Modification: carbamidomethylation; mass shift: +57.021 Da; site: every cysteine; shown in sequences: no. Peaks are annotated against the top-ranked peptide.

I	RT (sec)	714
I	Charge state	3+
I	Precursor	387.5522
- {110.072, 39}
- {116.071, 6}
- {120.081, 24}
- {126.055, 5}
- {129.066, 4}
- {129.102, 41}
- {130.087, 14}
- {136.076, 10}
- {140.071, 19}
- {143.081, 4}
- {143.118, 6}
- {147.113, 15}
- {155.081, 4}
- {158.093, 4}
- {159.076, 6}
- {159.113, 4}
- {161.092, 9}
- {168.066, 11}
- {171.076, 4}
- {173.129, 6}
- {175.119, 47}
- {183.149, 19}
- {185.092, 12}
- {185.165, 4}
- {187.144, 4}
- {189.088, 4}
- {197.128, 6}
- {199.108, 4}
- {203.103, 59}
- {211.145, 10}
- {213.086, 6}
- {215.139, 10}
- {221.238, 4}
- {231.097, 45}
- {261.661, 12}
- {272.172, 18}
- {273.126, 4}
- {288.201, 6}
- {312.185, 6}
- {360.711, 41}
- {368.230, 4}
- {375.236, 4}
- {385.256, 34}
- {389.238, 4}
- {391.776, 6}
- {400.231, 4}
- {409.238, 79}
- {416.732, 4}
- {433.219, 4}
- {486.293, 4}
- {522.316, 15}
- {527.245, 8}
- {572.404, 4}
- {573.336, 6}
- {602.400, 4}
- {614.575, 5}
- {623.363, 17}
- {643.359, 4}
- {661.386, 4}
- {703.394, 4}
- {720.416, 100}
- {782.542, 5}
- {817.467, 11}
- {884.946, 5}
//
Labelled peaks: {"110.072": "Imm-H", "158.093": "y1-NH3", "175.119": "y1", "183.149": "int(LP-CO)", "199.108": "int(PT)", "203.103": "a2", "211.145": "int(LP)", "213.086": "b2-H2O", "231.097": "b2", "261.661": "y4 2+", "288.201": "y2", "312.185": "y5 2+", "360.711": "y6 2+", "368.230": "y3-NH3", "385.256": "y3", "400.231": "y7-H2O 2+", "409.238": "y7 2+", "433.219": "int(PPTH)", "522.316": "y4", "623.363": "y5", "643.359": "int(PPTHPI)", "703.394": "y6-NH3", "720.416": "y6", "817.467": "y7"}
First choice: TELPPTHPIR, almost certain
Modified residues: none | Error: -0.2 ppm | Bonds covered: 8 of 9 | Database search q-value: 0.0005 | Cleavage: one end was not made by the enzyme

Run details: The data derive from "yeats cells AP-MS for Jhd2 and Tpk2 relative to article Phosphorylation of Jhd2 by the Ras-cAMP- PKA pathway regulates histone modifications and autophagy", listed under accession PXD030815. The sample was taken from Saccharomyces cerevisiae. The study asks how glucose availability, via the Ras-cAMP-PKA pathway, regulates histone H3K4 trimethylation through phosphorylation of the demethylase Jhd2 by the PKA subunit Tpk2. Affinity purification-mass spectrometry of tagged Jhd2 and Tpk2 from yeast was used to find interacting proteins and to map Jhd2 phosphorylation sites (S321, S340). The sample: material: affinity-purified protein complexes from cell lysate; medium: YPD rich medium; time: grown to OD600 1.0; extract: anti-FLAG or IgG bead affinity purification, on-bead trypsin digest. The proteins were cleaved with trypsin. Fragmentation was carried out by HCD, with Q Exactive HF as the instrument.